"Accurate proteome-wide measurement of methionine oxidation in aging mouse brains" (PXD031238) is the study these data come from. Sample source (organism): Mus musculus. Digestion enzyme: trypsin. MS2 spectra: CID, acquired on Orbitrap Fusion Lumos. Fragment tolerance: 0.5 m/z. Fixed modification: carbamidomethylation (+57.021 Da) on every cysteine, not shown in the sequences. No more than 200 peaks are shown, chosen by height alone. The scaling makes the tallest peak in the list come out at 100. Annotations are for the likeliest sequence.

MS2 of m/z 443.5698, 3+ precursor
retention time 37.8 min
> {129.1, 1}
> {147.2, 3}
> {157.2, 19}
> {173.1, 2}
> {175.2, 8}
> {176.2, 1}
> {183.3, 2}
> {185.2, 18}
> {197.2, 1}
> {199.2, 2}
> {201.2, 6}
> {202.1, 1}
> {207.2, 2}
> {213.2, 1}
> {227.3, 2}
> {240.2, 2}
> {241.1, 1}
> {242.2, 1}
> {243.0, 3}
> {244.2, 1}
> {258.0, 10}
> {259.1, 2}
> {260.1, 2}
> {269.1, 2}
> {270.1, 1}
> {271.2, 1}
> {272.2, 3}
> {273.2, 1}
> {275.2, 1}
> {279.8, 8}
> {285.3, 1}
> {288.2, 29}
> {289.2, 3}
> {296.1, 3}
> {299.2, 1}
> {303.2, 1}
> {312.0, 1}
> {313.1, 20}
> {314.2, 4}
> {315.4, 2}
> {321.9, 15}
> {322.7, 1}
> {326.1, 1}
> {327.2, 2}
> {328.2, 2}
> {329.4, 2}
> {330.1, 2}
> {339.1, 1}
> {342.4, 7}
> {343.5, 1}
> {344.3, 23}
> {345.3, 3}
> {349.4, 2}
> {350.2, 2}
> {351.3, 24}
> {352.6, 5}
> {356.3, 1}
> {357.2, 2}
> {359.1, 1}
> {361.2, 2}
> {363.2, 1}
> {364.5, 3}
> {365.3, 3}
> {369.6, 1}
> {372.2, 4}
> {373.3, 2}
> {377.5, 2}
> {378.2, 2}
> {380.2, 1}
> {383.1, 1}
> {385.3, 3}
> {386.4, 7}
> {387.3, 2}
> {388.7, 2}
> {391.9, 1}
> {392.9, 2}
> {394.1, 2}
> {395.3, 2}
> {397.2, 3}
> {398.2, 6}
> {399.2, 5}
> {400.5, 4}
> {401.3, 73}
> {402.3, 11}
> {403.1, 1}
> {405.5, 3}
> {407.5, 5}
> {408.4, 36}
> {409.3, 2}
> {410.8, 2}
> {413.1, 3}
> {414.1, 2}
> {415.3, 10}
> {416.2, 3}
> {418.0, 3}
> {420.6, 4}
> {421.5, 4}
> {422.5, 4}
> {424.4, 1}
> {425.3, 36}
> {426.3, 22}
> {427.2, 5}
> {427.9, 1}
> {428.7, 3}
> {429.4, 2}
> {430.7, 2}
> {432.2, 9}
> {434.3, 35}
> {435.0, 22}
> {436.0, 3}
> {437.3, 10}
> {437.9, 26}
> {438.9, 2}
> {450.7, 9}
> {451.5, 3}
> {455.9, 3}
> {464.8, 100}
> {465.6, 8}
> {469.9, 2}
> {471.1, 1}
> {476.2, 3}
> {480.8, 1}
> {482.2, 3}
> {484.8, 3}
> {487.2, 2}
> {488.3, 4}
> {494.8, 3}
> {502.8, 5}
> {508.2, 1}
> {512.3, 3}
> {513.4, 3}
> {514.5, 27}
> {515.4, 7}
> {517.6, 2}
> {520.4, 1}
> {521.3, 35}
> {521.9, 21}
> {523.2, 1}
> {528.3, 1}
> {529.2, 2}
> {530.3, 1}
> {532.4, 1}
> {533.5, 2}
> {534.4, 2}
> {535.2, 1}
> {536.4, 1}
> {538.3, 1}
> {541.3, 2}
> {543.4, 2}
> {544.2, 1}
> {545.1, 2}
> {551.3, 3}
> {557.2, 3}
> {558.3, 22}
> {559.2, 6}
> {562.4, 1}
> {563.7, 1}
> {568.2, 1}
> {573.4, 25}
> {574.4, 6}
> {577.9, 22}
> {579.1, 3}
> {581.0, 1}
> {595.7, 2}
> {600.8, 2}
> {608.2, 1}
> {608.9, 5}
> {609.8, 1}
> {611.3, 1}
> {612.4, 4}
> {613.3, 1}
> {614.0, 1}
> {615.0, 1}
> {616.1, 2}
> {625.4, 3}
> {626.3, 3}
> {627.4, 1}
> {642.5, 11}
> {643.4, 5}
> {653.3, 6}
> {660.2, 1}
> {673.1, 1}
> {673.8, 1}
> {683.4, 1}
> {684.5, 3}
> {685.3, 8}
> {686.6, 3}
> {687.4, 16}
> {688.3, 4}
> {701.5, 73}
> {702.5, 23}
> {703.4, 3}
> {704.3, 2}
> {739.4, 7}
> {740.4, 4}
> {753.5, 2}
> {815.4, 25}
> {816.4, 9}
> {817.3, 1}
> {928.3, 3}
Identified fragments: y1 (175.2) | y2 (288.2) | y3 (401.3) | y4 (514.5) | y4++ (258.0) | y5 (642.5) | y5++ (321.9) | y8++ (450.7) | b5 (558.3) | b6 (687.4) | b6++ (344.3) | b7 (815.4) | b7++ (408.4) | b8++ (464.8) | b9++ (521.3) | b10++ (577.9) | y1-H2O (157.2) | precursor-H2O+++ (437.9) | y4 isotope (515.4) | b5 isotope (559.2) | y5 isotope (643.4) | b6 isotope (688.3) | b7 isotope (816.4)
Assignment: HYEGAEQILIR
Estimated confidence: 99%
Mods: none | Elemental formula: C59H93N17O18 | Calculated mass: 1327.6884 Da | Precursor mass error: -0.7 ppm | Share of listed intensity explained: 42% | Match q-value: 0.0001 | Organism: Mus musculus | Measured neutral mass: 1327.688 Da